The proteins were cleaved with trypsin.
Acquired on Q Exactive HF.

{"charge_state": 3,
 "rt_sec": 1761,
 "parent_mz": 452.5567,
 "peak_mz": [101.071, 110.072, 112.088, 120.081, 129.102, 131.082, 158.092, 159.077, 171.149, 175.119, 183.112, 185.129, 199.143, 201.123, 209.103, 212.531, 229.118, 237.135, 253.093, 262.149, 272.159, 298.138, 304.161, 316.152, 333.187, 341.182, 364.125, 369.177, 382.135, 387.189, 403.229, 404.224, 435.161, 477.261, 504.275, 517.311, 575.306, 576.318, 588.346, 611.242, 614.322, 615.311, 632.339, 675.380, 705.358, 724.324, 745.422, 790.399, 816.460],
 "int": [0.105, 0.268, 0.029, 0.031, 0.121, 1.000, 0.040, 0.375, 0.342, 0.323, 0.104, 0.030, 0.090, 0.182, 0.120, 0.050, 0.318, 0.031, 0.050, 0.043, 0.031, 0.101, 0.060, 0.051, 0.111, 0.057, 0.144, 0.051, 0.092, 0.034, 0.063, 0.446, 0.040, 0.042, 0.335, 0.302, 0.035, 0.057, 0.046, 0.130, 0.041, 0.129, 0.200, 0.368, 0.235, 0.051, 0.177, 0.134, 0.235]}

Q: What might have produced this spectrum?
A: SAEDHAIQTVER 0.99

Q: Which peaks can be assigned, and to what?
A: [(101.071, "imm Q"), (110.072, "imm H"), (112.088, "imm R-NH3"), (131.082, "a2"), (158.092, "y1-NH3"), (159.077, "b2"), (175.119, "y1"), (183.112, "internal TV-H2O"), (185.129, "internal AI"), (201.123, "internal TV"), (209.103, "internal HA"), (253.093, "internal DH"), (304.161, "y2"), (364.125, "internal EDH-H2O"), (382.135, "internal EDH"), (403.229, "y3"), (477.261, "y8++"), (504.275, "y4"), (611.242, "b6"), (614.322, "y5-H2O"), (615.311, "y5-NH3"), (632.339, "y5"), (724.324, "b7"), (745.422, "y6"), (816.460, "y7")]
Another precursor seems to contribute: LDSAIATGR, 2+, precursor 452.25. Ions: b2 229.118, b3 316.152, y3 333.187, b4 387.189, y4 404.224, y5 517.311, y6 588.346, y7 675.380, y8 790.399